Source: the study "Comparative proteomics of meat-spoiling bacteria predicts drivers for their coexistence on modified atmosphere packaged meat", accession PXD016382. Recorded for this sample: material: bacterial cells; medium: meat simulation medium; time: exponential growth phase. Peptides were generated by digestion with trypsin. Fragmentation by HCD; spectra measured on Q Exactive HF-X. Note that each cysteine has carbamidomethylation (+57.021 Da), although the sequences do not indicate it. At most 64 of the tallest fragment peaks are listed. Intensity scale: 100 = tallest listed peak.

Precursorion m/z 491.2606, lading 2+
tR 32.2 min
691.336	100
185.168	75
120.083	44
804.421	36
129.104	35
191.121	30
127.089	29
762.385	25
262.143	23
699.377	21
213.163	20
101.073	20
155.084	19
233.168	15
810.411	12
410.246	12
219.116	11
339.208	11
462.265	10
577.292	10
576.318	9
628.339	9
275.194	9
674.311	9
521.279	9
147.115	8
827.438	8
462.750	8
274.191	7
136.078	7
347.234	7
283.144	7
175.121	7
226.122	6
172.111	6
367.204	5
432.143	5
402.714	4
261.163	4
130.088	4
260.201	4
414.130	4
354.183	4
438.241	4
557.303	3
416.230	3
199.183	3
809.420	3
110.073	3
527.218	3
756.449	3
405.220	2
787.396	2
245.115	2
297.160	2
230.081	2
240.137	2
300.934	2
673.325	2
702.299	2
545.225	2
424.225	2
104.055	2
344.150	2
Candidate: GPQAAN[Ammonia-loss]VVKD
Estimated confidence: 70%
Marked peaks: 101.07 immonium Q | 127.09 a2 | 155.08 b2 | 245.12 y2-NH3 | 262.14 y2 | 283.14 b3 | 354.18 b4 | 405.22 y8-H2O 2+ | 416.23 b9-NH3 2+ | 462.75 y9 2+ | 557.30 y5 | 628.34 y6 | 699.38 y7 | 809.42 y8-H2O | 810.41 y8-NH3 | 827.44 y8